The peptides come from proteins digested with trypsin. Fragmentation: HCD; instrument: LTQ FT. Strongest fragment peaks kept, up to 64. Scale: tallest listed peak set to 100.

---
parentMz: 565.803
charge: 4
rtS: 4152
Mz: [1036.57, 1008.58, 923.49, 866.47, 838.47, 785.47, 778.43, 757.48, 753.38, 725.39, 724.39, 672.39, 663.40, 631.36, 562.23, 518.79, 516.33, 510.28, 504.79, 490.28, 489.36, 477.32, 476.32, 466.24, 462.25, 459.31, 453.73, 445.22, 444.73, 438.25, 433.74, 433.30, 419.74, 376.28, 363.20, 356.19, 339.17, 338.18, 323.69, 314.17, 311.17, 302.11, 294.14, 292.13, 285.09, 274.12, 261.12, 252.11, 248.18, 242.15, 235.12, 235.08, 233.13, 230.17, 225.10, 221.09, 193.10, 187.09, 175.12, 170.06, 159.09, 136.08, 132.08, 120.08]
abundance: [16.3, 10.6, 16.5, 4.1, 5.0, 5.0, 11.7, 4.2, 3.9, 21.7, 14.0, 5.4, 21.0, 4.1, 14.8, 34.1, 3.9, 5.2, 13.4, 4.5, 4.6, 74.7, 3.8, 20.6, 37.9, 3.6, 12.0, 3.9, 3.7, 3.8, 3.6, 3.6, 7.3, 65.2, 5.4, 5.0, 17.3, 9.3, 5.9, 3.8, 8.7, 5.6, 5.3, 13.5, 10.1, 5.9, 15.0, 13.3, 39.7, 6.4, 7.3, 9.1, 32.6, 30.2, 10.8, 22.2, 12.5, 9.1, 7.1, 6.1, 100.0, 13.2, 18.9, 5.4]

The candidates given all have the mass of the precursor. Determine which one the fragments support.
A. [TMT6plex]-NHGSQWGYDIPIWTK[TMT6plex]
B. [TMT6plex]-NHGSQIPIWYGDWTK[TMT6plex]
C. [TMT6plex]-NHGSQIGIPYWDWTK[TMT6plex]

It is C, [TMT6plex]-NHGSQIGIPYWDWTK[TMT6plex]. Tally of matched b and y ions: 4 for A, 7 for B and 11 for C.

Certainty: secure, 99%
Interpreted peaks:
136.08,immonium Y
159.09,immonium W
230.17,whole tag
233.13,internal PY-CO
242.15,internal QI
261.12,internal PY
274.12,internal WD-CO
302.11,internal WD
323.69,y3-NH3 2+
376.28,y1
433.74,b6 2+
453.73,b7-NH3 2+
459.31,y2-H2O
462.25,b7 2+
477.32,y2
510.28,b8-NH3 2+
518.79,b8 2+
562.23,internal PYWD
663.40,y3
753.38,b5
778.43,y4
838.47,a6
866.47,b6
923.49,b7
1008.58,a8
1036.57,b8